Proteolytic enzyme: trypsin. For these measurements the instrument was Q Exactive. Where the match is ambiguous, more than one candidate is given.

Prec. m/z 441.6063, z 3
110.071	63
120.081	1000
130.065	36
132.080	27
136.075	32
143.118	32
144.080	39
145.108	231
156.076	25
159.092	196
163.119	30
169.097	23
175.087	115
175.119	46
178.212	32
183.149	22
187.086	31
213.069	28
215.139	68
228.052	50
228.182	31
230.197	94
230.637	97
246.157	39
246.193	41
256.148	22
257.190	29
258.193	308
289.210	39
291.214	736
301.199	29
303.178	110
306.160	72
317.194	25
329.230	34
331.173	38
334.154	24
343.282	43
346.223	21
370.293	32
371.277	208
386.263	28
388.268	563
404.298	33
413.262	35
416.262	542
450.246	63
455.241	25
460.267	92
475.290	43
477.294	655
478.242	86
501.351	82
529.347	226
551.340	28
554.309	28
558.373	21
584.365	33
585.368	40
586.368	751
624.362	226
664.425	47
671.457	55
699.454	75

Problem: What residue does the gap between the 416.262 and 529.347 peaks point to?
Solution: Here the gap is 113.085, a match for leucine or isoleucine (L/I) with its residue mass of 113.084.

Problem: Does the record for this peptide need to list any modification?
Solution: Yes, modified as follows: an iTRAQ 4-plex tag on the N-terminus and an iTRAQ 4-plex tag on K9.

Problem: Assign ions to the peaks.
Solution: {"y1+ +K[+144.1021]": 291.214, "y2+ +W": 477.294, "y3+ +F": 624.362, "b1+ +[+144.1021]-T": 246.157, "b2+ +G": 303.178, "b3+ +L": 416.262, "b4+ +L": 529.347, "b5+ +G": 586.368, "b6+ +I": 699.454, "y2-NH3+": 460.267, "y2-NH3++": 230.637, "a3+": 388.268, "a4+": 501.351, "a5+": 558.373, "a6+": 671.457, "int FW-CO": 306.160, "int FW": 334.154, "Imm-F": 120.081, "Imm-W": 159.092, "cleaved tag": 145.108}

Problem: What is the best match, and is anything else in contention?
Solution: [+144.1021]-TGLLGIFWK[+144.1021]
Estimated confidence: secure

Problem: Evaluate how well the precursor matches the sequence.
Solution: A theoretical m/z of 441.6073 puts the error at -2.3 ppm.